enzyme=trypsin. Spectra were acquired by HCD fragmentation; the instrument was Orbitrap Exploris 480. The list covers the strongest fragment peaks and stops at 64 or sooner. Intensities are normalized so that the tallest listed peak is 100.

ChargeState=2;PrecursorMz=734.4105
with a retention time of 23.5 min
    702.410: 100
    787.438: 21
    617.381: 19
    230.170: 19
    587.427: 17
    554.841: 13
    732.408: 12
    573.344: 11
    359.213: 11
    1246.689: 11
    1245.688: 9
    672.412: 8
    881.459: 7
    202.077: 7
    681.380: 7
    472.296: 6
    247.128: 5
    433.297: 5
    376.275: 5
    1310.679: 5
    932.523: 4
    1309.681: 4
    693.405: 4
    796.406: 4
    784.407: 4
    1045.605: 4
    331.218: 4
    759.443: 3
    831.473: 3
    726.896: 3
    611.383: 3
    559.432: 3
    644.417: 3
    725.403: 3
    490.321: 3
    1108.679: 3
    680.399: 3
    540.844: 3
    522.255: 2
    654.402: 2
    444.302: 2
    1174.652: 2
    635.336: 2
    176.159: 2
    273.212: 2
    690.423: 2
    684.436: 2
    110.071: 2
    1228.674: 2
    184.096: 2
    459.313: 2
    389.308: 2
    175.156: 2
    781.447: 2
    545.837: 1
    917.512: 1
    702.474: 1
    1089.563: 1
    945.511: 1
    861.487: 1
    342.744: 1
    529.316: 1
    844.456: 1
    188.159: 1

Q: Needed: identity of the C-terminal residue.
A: Lysine (K).

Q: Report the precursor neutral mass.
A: Multiplying (m/z − 1.00728) by 2 gives a neutral mass of 1466.806 Da.

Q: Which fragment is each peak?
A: 230.170: cleaved tag; 331.218: a1+; 359.213: b1+; 376.275: y1+; 444.302: a2+; 459.313: y2-CH4SO+; 472.296: b2+; 573.344: b3+; 617.381: y4-CH4SO+; 644.417: a4+; 654.402: b4-H2O+; 672.412: b4+; 681.380: y4+; 702.410: precursor-CH4SO++; 725.403: precursor-H2O++; 732.408: y5-CH4SO+; 759.443: a5+; 787.438: b5+; 796.406: y5+; 831.473: y6-CH4SO+; 844.456: b6+; 917.512: a7+; 932.523: y7-CH4SO+; 945.511: b7+; 1045.605: y8-CH4SO+

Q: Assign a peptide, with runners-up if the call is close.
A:
1) [TMT6plex]-ELTVN[Deamidated]GTM[Oxidation]K[TMT6plex] (very high)

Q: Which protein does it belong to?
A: DUF3859 domain-containing protein (EU348_02310, A0A411DI62, Chryseobacterium indologenes), residues 31 to 39; number of other genes with the same peptide: 2.